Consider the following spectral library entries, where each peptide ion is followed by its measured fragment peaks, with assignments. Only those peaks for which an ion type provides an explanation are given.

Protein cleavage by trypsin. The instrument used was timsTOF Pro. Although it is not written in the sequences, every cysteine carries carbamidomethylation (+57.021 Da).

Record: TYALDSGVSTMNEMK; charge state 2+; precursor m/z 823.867
[840.346,100%] <y7>
[1198.494,75%] <y11>
[336.152,61%] <b3>
[1083.467,56%] <y10>
[237.121,20%] <a2>
[691.811,17%] <y13²⁺>
[708.313,16%] <b7>
[521.240,16%] <y4>
[449.235,15%] <b4>
[656.289,14%] <y12²⁺>
[996.441,13%] <y9>
[564.259,12%] <b5>
[652.264,11%] <y5>
[651.286,10%] <b6>
[807.384,9%] <b8>
[387.181,9%] <internal ALDS>
Confidence in the match: confident, 99%

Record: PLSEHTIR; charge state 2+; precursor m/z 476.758
[742.377,100%] <y6>
[526.303,37%] <y4>
[855.457,32%] <y7>
[455.184,11%] <internal SEHT>
[389.250,9%] <y3>
[655.345,7%] <y5>
[837.446,7%] <y7-H2O>
[509.279,6%] <y4-NH3>
[371.689,5%] <y6²⁺>
[288.199,5%] <y2>
[298.171,4%] <b3>
[280.162,3%] <b3-H2O>
[724.360,3%] <y6-H2O>
[389.708,3%] <b7²⁺>
[838.432,3%] <y7-NH3>
Confidence in the match: confident, 99%

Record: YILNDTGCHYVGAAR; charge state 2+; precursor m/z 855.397
[717.826,100%] <y13²⁺ 13C>
[717.326,58%] <y13²⁺>
[846.391,53%] <prec-H2O²⁺>
[990.455,45%] <y9>
[374.212,43%] <y4>
[473.284,40%] <y5>
[1091.487,36%] <y10>
[773.395,34%] <y7>
[660.778,29%] <y12²⁺>
[1206.517,23%] <y11>
[846.905,20%] <prec-NH3²⁺>
[546.242,19%] <y10²⁺>
[708.821,15%] <y13-NH3²⁺>
[720.354,15%] <b6>
[277.151,14%] <b2>
[773.863,12%] <y14²⁺>
[343.155,11%] <internal LND>
[636.351,10%] <y6>
[456.238,10%] <internal ILND>
[603.767,10%] <y11²⁺>
[390.235,10%] <b3>
Confidence in the match: confident, 99%

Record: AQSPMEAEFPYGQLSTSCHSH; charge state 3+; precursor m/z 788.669
[1039.431,100%] <y18²⁺>
[1083.451,79%] <y19²⁺ 13C>
[815.300,79%] <y7>
[991.404,76%] <b9>
[1113.469,54%] <y10>
[627.234,51%] <y5>
[705.287,49%] <internal PMEAEF>
[860.858,44%] <y15²⁺>
[1082.951,38%] <y19²⁺>
[728.272,38%] <y6>
[760.824,34%] <y13²⁺>
[722.301,32%] <y19³⁺>
[782.998,30%] <prec-NH3³⁺>
[1373.569,23%] <y12>
[464.693,22%] <y8²⁺>
[687.304,19%] <y12²⁺>
[678.282,19%] <y12-H2O²⁺>
[540.190,18%] <y4>
[358.140,17%] <internal PME>
[515.226,17%] <b5>
[269.118,15%] <b3-H2O>
[844.341,15%] <b8>
[558.215,15%] <internal PMEAE>
[445.172,14%] <internal SPME>
Confidence in the match: confident, 99%